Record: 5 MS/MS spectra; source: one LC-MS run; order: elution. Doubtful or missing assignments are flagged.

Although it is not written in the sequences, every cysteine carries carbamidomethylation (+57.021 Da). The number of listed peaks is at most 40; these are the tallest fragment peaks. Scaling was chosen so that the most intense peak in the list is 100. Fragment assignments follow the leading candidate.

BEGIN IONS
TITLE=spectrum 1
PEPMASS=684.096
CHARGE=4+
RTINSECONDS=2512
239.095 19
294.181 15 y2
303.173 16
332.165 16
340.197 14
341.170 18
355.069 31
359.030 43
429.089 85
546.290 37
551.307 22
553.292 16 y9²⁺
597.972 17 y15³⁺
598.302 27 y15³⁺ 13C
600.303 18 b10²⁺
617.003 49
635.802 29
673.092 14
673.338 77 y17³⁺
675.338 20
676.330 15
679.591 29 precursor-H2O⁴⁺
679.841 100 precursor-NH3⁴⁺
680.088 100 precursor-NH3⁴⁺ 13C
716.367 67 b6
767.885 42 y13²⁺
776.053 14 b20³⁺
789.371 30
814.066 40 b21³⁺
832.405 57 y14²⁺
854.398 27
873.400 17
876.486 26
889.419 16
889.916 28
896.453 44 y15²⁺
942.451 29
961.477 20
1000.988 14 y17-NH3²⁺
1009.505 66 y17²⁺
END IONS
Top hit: RKN[+0.9840]STQPEKESNLDRLNEQGNFK
Confidence in the match: low, 55%
Other contenders: RKNSTQ[+0.9840]PEKESNLDRLNEQGNFK, very low, 35%
Localization is not certain.

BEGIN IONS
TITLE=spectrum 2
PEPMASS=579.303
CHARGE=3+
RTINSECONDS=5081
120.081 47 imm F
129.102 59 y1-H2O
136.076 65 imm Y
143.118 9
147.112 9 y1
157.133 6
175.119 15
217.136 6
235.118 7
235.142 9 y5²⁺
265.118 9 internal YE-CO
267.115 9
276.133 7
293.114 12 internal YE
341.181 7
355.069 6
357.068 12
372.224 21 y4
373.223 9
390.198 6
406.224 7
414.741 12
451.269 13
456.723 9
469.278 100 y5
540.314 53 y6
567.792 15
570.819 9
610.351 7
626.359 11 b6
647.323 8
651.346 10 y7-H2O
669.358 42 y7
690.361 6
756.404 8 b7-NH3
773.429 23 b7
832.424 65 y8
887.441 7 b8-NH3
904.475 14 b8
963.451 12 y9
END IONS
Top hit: VKNGLNFMYEAPPGAK
Confidence in the match: high, 99%
Other contenders: none in contention
Elemental formula: C79H122N20O22S
Share of listed intensity explained: 76%
Bond coverage: 8 of 15

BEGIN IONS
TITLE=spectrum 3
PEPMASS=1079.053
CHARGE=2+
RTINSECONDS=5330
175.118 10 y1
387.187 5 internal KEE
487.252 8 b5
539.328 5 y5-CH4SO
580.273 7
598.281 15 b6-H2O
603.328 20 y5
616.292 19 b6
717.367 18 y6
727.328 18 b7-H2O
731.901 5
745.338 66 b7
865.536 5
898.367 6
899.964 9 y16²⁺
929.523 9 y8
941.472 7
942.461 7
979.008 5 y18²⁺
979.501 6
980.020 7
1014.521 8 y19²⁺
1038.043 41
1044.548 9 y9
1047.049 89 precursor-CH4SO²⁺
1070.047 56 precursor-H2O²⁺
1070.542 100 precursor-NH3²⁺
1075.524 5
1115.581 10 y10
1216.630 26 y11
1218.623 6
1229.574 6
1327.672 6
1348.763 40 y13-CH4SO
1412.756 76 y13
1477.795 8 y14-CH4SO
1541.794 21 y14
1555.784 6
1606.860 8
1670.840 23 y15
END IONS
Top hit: EAGTKEEPVTADVINPM[+15.9949]ALR
Confidence in the match: high, 99%
Other contenders: none in contention
Elemental formula: C91H153N25O33S
Share of listed intensity explained: 84%
Bond coverage: 13 of 19

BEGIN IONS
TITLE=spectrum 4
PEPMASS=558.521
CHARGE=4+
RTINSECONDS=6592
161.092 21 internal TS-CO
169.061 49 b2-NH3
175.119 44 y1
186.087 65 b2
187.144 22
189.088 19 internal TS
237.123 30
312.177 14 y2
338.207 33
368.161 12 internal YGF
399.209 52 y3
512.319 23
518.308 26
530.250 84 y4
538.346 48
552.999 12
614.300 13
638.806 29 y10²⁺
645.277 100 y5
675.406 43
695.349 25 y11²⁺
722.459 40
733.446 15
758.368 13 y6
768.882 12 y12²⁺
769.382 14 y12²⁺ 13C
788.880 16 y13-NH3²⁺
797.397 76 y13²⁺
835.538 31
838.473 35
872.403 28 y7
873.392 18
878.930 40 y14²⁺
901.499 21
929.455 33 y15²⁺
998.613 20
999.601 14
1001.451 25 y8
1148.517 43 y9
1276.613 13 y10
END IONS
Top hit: GQTSTYGFLKFENLDMSHR
Confidence in the match: high, 99%
Other contenders: none in contention
Elemental formula: C98H147N27O31S
Share of listed intensity explained: 65%
Bond coverage: 16 of 18

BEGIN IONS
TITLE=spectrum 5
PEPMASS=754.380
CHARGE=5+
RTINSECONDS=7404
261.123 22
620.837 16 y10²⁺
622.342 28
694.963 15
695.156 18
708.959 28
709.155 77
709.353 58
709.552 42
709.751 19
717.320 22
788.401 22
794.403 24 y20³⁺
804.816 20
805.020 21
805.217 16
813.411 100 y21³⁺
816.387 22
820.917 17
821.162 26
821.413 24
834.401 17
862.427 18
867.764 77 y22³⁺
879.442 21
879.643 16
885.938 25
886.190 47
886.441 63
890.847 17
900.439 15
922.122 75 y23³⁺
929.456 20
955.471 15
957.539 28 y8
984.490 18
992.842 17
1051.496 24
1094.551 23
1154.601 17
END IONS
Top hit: GIPFASASSSVYYGSYSRPYGSDKPWPSLLDKER
Confidence in the match: low, 60%
Other contenders: other, low, 40%

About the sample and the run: The specimen is from Homo sapiens. Protein cleavage by trypsin. The experiment used HCD for fragmentation.